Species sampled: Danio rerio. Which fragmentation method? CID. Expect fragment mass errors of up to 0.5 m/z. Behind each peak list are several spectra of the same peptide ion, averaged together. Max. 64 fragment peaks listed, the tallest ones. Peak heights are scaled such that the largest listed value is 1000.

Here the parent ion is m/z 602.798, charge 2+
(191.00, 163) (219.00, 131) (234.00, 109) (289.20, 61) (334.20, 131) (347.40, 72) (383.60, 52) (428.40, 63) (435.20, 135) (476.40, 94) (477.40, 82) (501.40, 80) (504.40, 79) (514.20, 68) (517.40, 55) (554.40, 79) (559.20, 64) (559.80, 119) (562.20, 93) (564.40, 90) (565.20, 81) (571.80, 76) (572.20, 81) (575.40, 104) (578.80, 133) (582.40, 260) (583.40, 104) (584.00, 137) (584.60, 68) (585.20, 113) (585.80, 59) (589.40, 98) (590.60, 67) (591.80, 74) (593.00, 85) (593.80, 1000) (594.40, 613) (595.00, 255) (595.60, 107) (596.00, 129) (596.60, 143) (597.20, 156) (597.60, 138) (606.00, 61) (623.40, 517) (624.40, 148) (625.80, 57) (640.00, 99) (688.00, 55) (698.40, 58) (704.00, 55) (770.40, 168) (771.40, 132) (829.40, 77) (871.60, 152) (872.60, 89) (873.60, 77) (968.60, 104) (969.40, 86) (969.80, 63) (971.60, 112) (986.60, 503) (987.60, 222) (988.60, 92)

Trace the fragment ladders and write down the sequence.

In neutral form, the 2+ precursor at m/z 602.798 has a mass of 1203.581 Da.

y series, C-terminal end first, starting from the mass of water plus a proton (19.018):
y2 234.00: +214.98 = a gap, perhaps K/Q + S, or N + T
y3 347.40: +113.40 = L/I
y4 476.40: +129.00 = E
y5 623.40: +147.00 = F
y6 770.40: +147.00 = F
y7 871.60: +101.20 = T
y8 986.60: +115.00 = D
What remains between the final y ion and the whole peptide (MH+)? 217.99 = a gap, perhaps A + F, or A + M(+15.99), or C + D, or M + S

Reading the b ions from the N-terminus, with a proton (1.007) as the start:
b2 219.00: +217.99 = a gap, perhaps A + F, or A + M(+15.99), or C + D, or M + S
b3 334.20: +115.20 = D
b4 435.20: +101.00 = T
b5 582.40: +147.20 = F
b? 971.60: +389.20 = a gap, not read here
Gap between the last b ion and the whole peptide (MH+, less water): 214.98 = a gap, perhaps K/Q + S, or N + T

These steps get as far as <gap 217.99>DTFFEL<gap 214.98>, leaving the gaps open. Read L as L or I.

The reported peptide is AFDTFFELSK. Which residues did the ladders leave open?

The gap of 217.99 is AF, calculated 218.106.
The gap of 214.98 is SK, calculated 215.127.
Total: 1203.581 Da calculated, 1203.581 Da from the precursor.

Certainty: 99%
Annotation: 234.00 is y2; 347.40 is y3; 476.40 is y4; 623.40 is y5; 770.40 is y6; 871.60 is y7; 986.60 is y8; 219.00 is b2; 334.20 is b3; 435.20 is b4; 582.40 is b5; 971.60 is b8; 968.60 is y8-H2O; 564.40 is b5-H2O; 191.00 is a2; 554.40 is a5; 593.80 is p-H2O++; 583.40 is b5 13C; 624.40 is y5 13C; 872.60 is y7 13C; 987.60 is y8 13C